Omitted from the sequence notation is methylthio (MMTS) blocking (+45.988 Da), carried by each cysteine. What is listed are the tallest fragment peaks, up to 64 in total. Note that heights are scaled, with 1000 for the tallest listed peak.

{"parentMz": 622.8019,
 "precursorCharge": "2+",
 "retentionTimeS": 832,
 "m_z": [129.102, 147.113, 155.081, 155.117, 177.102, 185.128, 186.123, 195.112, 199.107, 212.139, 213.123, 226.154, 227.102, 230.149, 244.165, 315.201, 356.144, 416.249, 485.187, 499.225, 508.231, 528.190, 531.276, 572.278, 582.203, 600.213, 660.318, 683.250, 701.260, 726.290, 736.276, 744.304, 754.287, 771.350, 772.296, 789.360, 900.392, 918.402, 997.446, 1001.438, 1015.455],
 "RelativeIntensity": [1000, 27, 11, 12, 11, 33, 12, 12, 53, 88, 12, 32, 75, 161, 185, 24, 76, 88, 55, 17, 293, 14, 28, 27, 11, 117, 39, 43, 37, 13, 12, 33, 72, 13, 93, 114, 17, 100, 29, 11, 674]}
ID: TKPEEEDTAPK - very strong, 99%
Elemental formula: C52H85N13O22; Calculated mass: 1243.5932 Da; Mass error: -3.2 ppm; Bond coverage: 10 of 10; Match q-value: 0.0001; Source protein: Putative rRNA methyltransferase (AXG93_1774s1070, A0A176W1Q6); Precursor neutral mass: 1243.589 Da
Labelled peaks: 129.102 (y1-H2O); 147.113 (y1); 199.107 (int. PE-CO); 212.139 (b2-H2O); 213.123 (b2-NH3); 226.154 (y2-H2O); 227.102 (int. PE); 230.149 (b2); 244.165 (y2); 315.201 (y3); 356.144 (int. PEE); 416.249 (y4); 485.187 (int. PEEE); 499.225 (y9-H2O++); 508.231 (y9++); 531.276 (y5); 572.278 (y10++); 600.213 (int. PEEED); 660.318 (y6); 701.260 (int. PEEEDT); 771.350 (y7-H2O); 789.360 (y7); 900.392 (y8-H2O); 918.402 (y8); 997.446 (y9-H2O); 1001.438 (b9); 1015.455 (y9)

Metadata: Species: Marchantia polymorpha. The protease used was trypsin. Which instrument and fragmentation? Orbitrap Exploris 480 and HCD.